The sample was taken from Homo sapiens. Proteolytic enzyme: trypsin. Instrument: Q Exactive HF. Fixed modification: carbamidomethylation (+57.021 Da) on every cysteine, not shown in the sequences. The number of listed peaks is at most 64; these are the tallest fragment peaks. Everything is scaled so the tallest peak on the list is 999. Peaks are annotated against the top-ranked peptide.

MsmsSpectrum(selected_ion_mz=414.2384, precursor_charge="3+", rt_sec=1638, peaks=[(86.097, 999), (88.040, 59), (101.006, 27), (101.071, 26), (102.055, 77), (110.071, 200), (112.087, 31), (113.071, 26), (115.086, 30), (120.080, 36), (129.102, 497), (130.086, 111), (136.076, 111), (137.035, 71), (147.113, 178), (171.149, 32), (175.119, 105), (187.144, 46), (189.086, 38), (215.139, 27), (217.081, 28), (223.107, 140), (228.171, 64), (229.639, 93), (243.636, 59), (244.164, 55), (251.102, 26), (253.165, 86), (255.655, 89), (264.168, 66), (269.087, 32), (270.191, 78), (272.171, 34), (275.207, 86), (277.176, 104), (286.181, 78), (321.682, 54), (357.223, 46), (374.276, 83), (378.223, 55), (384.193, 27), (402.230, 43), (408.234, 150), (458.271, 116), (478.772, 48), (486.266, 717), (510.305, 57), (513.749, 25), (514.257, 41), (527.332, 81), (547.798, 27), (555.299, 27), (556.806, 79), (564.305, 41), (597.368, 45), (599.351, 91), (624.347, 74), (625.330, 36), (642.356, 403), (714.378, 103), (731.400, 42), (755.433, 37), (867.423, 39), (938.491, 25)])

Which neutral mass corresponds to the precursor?
The value is 1239.693 Da, the product of (m/z − 1.00728) and 3.

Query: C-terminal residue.
Lysine, K.

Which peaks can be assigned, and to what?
{"147.113": "y(1) +K", "275.207": "y(2) +K", "374.276": "y(3) +V", "527.332": "y(4) +H(+15.99)", "264.168": "y(4)²⁺", "642.356": "y(5) +D", "321.682": "y(5)²⁺", "755.433": "y(6) +I", "378.223": "y(6)²⁺", "564.305": "y(9)²⁺ +RSE", "270.191": "b(2) +LR", "357.223": "b(3) +S", "486.266": "b(4) +E", "243.636": "b(4)²⁺", "599.351": "b(5) +I", "714.378": "b(6) +D", "867.423": "b(7) +H(+15.99)", "547.798": "b(9)²⁺ +VK", "129.102": "y(1)-H2O", "130.086": "y(1)-NH3", "510.305": "y(4)-NH3", "255.655": "y(4)-NH3²⁺", "624.347": "y(5)-H2O", "625.330": "y(5)-NH3", "555.299": "y(9)-H2O²⁺", "253.165": "b(2)-NH3", "458.271": "a(4)", "408.234": "parent-H2O³⁺", "189.086": "internal SE-CO", "217.081": "internal SE", "228.171": "internal VK", "269.087": "internal DH(+15.99)", "86.097": "imm. L/I", "88.040": "imm. D", "102.055": "imm. E", "110.071": "imm. H", "112.087": "imm. R-NH3"}

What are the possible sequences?
LRSEIDH(+15.99)VKK
Confidence: probable

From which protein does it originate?
Keratin, type II cytoskeletal 6A (KRT6A, P02538), residues 391 to 400 (not unique: other genes encoding it, 2).

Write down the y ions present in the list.
y1, y2, y3, y4, y5, y6 and y9.

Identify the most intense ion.
m/z 86.097 corresponds to imm. L/I, i.e. the immonium ion of leucine or isoleucine.

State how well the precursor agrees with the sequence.
A theoretical m/z of 414.2385 puts the error at -0.1 ppm.